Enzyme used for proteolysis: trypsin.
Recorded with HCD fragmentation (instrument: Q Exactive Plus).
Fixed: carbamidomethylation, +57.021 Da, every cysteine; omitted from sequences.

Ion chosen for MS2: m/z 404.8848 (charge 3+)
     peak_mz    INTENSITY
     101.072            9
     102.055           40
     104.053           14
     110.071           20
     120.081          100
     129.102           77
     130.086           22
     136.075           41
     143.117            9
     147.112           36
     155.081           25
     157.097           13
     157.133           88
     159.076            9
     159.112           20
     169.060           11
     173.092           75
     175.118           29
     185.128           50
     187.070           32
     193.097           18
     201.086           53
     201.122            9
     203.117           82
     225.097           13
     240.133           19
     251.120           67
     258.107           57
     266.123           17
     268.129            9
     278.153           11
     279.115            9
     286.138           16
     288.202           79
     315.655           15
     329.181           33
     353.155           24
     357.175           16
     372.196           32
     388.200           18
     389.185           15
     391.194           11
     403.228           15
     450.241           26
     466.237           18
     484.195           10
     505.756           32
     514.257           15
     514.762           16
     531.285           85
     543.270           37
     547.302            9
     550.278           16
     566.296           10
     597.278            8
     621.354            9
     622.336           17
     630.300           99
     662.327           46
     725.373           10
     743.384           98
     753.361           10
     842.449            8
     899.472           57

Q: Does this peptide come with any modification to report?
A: Modifications to report: none.

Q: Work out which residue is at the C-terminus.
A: Residue: lysine (K).

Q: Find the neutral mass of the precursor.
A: First m/z − 1.00728, then × 3: 1211.633 Da.

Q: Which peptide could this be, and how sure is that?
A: IAEGVLSHQMK [99%]

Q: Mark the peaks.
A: y1 = 147.11, y2 = 278.15, y4 = 543.27, y5 = 630.30, y5 2+ = 315.66, y6 = 743.38, y6 2+ = 372.20, y7 = 842.45, y8 = 899.47, y8 2+ = 450.24, y9 2+ = 514.76, y10 2+ = 550.28, b2 = 185.13, y1-H2O = 129.10, y1-NH3 = 130.09, y3-H2O = 388.20, y3-NH3 = 389.19, y6-H2O = 725.37, y9-H2O 2+ = 505.76, a2 = 157.13, int AEG = 258.11, int EGV-H2O = 268.13, int EGV = 286.14, int SHQ = 353.16, int AEGV = 357.18, int LSHQ = 466.24, int SHQM = 484.20, immonium Q = 101.07, immonium E = 102.06, immonium M = 104.05, immonium H = 110.07

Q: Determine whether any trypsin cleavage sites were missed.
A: None present.

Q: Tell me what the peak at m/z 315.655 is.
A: For m/z 315.655, the assignment is y5 2+: the last 5 residues (SHQMK), charge 2+.

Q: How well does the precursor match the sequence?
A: From the calculated m/z, 404.8850, an error of -0.6 ppm follows.